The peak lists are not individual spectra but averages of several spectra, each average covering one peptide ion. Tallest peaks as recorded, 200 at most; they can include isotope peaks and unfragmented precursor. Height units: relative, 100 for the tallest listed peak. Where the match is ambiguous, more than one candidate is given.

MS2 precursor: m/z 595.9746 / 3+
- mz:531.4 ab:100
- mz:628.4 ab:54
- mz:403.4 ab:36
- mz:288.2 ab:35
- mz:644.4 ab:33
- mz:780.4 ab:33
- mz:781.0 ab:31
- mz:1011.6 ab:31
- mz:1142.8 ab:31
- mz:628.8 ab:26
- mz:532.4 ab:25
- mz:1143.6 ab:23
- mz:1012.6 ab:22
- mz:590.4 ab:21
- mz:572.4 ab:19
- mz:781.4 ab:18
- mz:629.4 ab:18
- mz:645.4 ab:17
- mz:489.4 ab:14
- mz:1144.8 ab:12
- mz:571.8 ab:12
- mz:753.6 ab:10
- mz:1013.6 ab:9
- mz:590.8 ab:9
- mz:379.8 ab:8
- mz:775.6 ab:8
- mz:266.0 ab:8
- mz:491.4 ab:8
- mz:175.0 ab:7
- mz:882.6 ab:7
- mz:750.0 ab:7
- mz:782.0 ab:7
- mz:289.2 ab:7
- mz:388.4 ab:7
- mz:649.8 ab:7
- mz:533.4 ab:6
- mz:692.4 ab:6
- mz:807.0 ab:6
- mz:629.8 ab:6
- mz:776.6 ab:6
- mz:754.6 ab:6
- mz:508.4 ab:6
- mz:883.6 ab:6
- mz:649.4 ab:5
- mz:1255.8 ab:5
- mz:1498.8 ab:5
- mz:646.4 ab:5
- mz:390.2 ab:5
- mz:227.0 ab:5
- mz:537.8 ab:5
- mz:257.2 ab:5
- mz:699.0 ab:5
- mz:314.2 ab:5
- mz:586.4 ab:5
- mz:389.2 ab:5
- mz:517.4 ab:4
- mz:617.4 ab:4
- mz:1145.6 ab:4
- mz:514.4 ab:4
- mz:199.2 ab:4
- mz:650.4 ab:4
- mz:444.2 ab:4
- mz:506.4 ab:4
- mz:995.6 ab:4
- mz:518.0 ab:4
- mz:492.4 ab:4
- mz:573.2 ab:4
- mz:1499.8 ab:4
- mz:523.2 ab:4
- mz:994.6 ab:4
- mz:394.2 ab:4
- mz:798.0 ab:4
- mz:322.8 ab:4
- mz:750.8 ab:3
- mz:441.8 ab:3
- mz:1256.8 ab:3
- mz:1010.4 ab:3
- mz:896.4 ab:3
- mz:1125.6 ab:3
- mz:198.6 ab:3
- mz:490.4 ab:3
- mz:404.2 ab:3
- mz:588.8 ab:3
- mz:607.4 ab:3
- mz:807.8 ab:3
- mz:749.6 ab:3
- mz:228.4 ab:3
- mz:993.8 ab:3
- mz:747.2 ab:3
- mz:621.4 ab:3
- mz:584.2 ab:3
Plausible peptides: {"ILYVTYEEMLQDLR": "high"}
Mods: none
Calculated monoisotopic mass: 1784.9019 Da
Cleavages seen: 10 of 13
Order taken from the database: T5-Y6, L13-R14
Fragment ions:
mz,ion
531.4,y4
628.4,b10^2+
403.4,y3
288.2,y2
644.4,y5
780.4,y12^2+
1011.6,b8
1142.8,b9
532.4,y4 M+1
1012.6,b8 M+1
645.4,y5 M+1
489.4,b4
571.8,b9^2+
753.6,b6
775.6,y6
882.6,b7
750.0,b12^2+
692.4,b11^2+
754.6,b6 M+1
649.4,y10^2+
1255.8,b10
1498.8,b12
390.2,b3
699.0,y11^2+
517.4,y8^2+
514.4,y4-NH3
199.2,a2
506.4,b8^2+
1499.8,b12 M+1
441.8,b7^2+
1256.8,b10 M+1
490.4,b4 M+1
404.2,y3 M+1

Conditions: The sample was prepared from Danio rerio. The spectra were recorded with CID fragmentation. Low-resolution MS/MS; allow 0.5 m/z on fragment masses.